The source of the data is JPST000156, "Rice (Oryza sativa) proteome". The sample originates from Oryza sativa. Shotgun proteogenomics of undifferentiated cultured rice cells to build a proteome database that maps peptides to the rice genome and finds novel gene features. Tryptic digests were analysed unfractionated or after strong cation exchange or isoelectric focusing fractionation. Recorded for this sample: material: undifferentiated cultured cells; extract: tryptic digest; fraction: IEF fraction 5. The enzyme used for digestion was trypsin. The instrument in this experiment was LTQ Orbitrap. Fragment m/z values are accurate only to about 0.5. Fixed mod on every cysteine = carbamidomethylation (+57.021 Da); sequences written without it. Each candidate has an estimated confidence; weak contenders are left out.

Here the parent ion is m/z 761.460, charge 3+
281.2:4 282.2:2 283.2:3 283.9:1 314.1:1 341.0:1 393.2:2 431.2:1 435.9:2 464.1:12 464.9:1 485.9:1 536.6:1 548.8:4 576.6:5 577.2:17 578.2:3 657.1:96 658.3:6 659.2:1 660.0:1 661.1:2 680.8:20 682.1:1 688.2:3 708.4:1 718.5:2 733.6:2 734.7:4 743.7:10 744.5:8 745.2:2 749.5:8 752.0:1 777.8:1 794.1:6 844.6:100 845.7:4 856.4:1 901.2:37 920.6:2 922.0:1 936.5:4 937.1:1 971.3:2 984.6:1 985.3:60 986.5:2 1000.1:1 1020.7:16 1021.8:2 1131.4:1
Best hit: ELAPAITVLQLFLSSSKPVLR
Conf.: 90%
Formula: C106H180N26O29
Theoretical neutral mass: 2281.3410 Da
Intensity explained: 79%
Backbone bonds with an ion: 7 of 20
Neutral mass: 2281.358 Da
Residues the ladder does not order: E1-L2, V8-L9, Q10-R21
Identified fragments: 844.6 is y15++ | 657.1 is y18+++ | 985.3 is y18++ | 901.2 is y16++ | 680.8 is y19+++ | 577.2 is b6-H2O+ | 1020.7 is y19++ | 464.1 is b5-H2O+ | 794.1 is y14++ | 936.5 is y17++ | 578.2 is b6-H2O+ iso1 | 688.2 is y12++ | 393.2 is b4-H2O+